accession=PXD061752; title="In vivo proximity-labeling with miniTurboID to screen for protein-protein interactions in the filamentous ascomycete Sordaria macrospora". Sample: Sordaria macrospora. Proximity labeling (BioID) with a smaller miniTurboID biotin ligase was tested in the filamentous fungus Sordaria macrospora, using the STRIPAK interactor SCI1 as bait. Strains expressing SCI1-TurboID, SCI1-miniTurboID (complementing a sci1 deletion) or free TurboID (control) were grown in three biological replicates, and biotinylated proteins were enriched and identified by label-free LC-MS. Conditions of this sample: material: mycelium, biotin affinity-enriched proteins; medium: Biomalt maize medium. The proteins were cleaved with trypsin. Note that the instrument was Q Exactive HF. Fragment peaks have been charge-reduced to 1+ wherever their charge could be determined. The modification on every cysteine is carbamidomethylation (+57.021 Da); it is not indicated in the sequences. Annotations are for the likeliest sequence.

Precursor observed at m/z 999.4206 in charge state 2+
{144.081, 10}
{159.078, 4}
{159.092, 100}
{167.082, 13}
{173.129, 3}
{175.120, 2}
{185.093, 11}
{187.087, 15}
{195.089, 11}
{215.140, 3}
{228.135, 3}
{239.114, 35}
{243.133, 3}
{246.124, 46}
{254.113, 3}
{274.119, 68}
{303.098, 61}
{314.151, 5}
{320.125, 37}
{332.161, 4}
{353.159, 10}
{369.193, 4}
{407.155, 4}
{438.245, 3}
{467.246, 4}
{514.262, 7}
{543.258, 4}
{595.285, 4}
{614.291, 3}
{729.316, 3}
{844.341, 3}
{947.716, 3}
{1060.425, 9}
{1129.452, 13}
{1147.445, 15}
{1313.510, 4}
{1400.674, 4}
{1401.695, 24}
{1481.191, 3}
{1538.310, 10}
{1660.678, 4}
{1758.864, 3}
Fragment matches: 320.125 y2 +WD, 407.155 y3 +S, 243.133 b2 +IE, 543.258 b4 +YH, 614.291 b5 +A, 729.316 b6 +D, 844.341 b7 +D, 1060.425 b9 +TD, 1147.445 b10 +S, 1129.452 b10-H2O, 1313.510 b12-H2O, 215.140 a2, 314.151 internal PSF-H2O, 332.161 internal PSF, 159.092 Imm-W
ID: IEYHADDTDSPSFLSWD
Chance of being right: 99%
Competing matches: none close
Chemical formula: C89H120N20O33
Precursor error: -3.0 ppm
Matched intensity: 36%
Cleavages seen: 9 of 16
Order not fixed by the main ion series: I1-E2, Y3-H4, T8-D9, P11-L14, W16-D17